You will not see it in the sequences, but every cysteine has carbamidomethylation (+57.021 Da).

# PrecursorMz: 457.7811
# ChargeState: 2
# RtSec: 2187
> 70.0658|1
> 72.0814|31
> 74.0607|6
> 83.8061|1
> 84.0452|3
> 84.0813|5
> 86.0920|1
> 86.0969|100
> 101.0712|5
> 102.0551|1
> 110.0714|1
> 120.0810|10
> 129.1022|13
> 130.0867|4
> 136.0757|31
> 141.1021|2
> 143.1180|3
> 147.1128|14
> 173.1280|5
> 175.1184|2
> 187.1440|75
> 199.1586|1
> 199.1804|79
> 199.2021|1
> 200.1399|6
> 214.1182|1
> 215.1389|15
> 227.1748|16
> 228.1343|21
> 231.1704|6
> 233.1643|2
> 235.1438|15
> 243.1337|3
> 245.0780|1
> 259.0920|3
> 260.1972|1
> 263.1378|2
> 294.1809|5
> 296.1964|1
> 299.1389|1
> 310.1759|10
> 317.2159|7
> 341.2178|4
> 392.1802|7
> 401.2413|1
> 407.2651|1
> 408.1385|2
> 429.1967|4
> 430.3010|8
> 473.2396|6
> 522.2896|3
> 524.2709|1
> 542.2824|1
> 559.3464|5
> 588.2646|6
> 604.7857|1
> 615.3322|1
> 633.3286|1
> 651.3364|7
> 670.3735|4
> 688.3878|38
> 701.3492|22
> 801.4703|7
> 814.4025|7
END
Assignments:
mz,ion
147.11,y1 +K
260.20,y2 +L
317.22,y3 +G
430.30,y4 +I
559.35,y5 +E
688.39,y6 +E
801.47,y7 +I
401.24,y7(2+)
227.17,b2 +LI
129.10,y1-H2O
130.09,y1-NH3
670.37,y6-H2O
199.18,a2
215.14,internal-IE-CO
243.13,internal-IE
259.09,internal-EE
429.20,internal-EEIG
84.05,Imm-E-H2O
84.08,Imm-K-NH3
86.10,Imm-L/I
102.06,Imm-E
Proposed peptide: LIEEIGLK [99%]
Theoretical neutral mass: 913.5484 Da | Explained intensity: 51% | Backbone bonds with an ion: 7 of 7 | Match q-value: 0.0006 | From protein: ACB domain-containing protein (PSYICH_LOCUS14509, A0A9P0D8F3) | Residues: 84-91 | Species: Psylliodes chrysocephalus | Observed mass: 913.548 Da | Order taken from the database: none

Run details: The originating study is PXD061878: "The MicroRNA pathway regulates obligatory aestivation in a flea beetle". organism=Psylliodes chrysocephalus. Sample conditions: material: whole body, adult females (pool of 4). Proteolysis: trypsin. Data were collected with HCD fragmentation on Q Exactive.